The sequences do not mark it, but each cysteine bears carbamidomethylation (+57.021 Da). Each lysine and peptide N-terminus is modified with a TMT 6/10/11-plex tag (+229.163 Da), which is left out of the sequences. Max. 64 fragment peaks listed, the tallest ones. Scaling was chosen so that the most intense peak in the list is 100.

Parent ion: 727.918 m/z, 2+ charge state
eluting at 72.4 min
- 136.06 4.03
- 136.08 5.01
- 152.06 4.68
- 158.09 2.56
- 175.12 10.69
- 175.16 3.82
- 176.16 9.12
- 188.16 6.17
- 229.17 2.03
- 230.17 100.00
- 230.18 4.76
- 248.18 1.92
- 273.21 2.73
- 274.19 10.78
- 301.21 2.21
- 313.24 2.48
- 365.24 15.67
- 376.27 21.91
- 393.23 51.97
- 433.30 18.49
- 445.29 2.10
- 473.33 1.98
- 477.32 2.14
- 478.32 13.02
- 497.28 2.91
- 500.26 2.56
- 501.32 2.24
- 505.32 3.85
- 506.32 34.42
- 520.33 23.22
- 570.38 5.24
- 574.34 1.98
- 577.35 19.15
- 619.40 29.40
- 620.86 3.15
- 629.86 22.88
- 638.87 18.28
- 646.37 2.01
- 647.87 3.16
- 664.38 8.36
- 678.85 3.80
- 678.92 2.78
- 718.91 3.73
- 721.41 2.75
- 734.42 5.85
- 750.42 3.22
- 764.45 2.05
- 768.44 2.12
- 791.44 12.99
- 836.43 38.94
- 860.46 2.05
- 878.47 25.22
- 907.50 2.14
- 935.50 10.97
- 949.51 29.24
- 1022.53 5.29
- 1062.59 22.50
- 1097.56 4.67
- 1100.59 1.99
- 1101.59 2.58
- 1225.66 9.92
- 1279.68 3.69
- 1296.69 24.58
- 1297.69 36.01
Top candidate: YLASGDRSK, probable, 90%
Modified residues: only the fixed ones; Formula: C58[13C]8H109N15[15N]2O19; Monoisotopic mass: 1453.8295 Da; Matched intensity: 53%; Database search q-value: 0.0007; Organism: Homo sapiens; Stretches of unproven order: R7-S8
Fragment matches:
imm(Y): 136.08
whole tag: 230.17
a(1): 365.24
y(1): 376.27
b(1): 393.23
y(2)-H2O: 445.29
a(2): 478.32
b(2): 506.32
b(3): 577.35
b(4)-H2O: 646.37
b(4): 664.38
prec-H2O++: 718.91
b(5): 721.41
b(6): 836.43
y(6): 878.47
y(7): 949.51
y(8): 1062.59

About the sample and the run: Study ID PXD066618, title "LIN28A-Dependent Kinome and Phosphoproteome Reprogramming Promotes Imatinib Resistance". Sampled organism(s): Homo sapiens. Enzyme used for proteolysis: trypsin. How were the spectra acquired? On Q Exactive Plus, using HCD.